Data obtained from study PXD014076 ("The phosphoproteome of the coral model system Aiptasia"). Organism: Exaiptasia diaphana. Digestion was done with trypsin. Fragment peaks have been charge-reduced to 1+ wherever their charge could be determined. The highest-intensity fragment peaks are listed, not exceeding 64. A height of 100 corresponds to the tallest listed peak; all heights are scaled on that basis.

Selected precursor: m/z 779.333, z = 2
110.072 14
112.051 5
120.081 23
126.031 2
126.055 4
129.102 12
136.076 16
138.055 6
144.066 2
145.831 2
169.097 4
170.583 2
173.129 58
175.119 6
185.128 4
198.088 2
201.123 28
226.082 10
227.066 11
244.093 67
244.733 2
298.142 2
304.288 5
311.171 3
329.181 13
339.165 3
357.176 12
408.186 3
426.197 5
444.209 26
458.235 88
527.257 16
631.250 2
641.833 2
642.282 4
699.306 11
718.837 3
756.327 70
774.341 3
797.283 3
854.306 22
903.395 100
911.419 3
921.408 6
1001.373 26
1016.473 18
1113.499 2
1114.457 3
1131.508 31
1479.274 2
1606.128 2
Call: SIQDIFGGDS[+79.9663]PRGE
Match probability: 99%
Modifications: phosphorylation on S10
Formula: C62H97N18O27P
Theoretical neutral mass: 1556.6508 Da
Protein match: Uncharacterized protein (A0A913WWE5)
Position in protein: 2781-2794
Peptide ends: one end was not made by the enzyme
Peaks accounted for:
- 458.24: y4
- 797.28: y7
- 854.31: y8
- 1001.37: y9
- 1114.46: y10
- 201.12: b2
- 329.18: b3
- 444.21: b4
- 527.26: y5-H3PO4
- 642.28: y6-H3PO4
- 699.31: y7-H3PO4
- 756.33: y8-H3PO4
- 903.40: y9-H3PO4
- 1016.47: y10-H3PO4
- 1131.51: y11-H3PO4
- 311.17: b3-H2O
- 426.20: b4-H2O
- 173.13: a2
- 244.09: int QD
- 357.18: int IQD
- 120.08: immonium F